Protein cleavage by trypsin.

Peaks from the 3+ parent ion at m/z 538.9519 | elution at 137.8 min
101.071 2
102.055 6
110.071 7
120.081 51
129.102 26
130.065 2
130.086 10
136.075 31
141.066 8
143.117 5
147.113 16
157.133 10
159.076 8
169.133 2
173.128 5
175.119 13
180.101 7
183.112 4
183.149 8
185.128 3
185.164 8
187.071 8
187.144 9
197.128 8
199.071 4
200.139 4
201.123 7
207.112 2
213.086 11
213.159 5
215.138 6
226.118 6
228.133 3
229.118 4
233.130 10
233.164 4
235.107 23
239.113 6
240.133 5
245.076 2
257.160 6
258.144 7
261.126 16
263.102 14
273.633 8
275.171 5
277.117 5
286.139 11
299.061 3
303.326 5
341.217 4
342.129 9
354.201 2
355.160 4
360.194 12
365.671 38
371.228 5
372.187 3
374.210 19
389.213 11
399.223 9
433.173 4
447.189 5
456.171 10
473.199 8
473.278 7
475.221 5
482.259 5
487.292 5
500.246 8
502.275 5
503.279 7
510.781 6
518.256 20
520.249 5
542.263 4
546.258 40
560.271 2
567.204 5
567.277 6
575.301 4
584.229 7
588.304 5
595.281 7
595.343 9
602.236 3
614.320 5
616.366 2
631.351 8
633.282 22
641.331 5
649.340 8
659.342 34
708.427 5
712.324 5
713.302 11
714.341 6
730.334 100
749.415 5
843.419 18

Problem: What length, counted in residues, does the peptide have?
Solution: Length: 14 residues.

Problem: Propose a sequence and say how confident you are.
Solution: ADVIM[+15.9949]ILLPDENQK (almost certain)

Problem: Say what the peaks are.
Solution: Imm-Q (101.071) | Imm-E (102.055) | y1-H2O (129.102) | y1-NH3 (130.086) | y1 (147.113) | a2 (159.076) | b2 (187.071) | y2-H2O (257.160) | a3 (258.144) | y2 (275.171) | b3 (286.139) | int. PDE (342.129) | int. VIM[+15.9949] (360.194) | y6 2+ (365.671) | a4 (371.228) | y3-NH3 (372.187) | int. IM[+15.9949]I (374.210) | y3 (389.213) | b4 (399.223) | int. PDEN (456.171) | int. VIM[+15.9949]I (473.278) | int. DVIM[+15.9949] (475.221) | b5-CH4SO (482.259) | int. IM[+15.9949]IL (487.292) | y4-H2O (500.246) | y4 (518.256) | b5 (546.258) | int. PDENQ (584.229) | b6-CH4SO (595.343) | a6 (631.351) | y5 (633.282) | b6-H2O (641.331) | b6 (659.342) | b7-CH4SO (708.427) | y6-H2O (712.324) | y6-NH3 (713.302) | y6 (730.334) | y7 (843.419)

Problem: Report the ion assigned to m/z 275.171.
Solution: The ion observed at m/z 275.171 is y2. It represents the last 2 residues (QK), charge 1+.

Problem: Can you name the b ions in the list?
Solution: b2, b3, b4, b5 and b6.